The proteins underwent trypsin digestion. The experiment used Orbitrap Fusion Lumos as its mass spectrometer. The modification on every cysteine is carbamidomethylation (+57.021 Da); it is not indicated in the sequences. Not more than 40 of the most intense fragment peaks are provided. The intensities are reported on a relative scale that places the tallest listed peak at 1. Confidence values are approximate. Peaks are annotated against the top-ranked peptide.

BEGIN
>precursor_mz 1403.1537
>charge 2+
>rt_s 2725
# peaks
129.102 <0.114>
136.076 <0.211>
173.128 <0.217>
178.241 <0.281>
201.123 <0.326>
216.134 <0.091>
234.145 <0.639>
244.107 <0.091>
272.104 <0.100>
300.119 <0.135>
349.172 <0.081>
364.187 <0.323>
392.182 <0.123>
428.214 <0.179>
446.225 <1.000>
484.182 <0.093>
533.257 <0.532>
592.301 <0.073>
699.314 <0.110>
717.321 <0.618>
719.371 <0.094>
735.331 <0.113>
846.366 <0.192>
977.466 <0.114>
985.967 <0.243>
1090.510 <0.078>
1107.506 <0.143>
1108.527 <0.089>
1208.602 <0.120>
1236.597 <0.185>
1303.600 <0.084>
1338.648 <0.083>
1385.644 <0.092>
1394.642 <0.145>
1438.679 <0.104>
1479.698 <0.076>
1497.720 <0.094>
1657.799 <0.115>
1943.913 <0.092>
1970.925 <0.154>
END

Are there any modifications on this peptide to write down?
Yes, this peptide carries oxidation on W19.

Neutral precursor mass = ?
The m/z less the proton mass (1.00728), all multiplied by 2, is 2804.293 Da.

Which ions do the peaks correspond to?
[(234.15, "y2"), (349.17, "y3"), (446.23, "y4"), (533.26, "y5"), (735.33, "y6"), (1090.51, "y9"), (1657.80, "y13"), (1970.93, "y16"), (985.97, "y16++"), (1107.51, "y19++"), (201.12, "b2"), (364.19, "b3"), (592.30, "b5"), (129.10, "y1-H2O"), (216.13, "y2-H2O"), (428.21, "y4-H2O"), (717.32, "y6-H2O"), (846.37, "y7-NH3"), (173.13, "a2"), (1394.64, "precursor-NH3++"), (300.12, "int SPD"), (392.18, "int YLD"), (136.08, "imm. Y")]

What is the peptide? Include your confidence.
1. TVYLDAGDPTDRYFTNIQW[Oxidation]SPDSK (90%)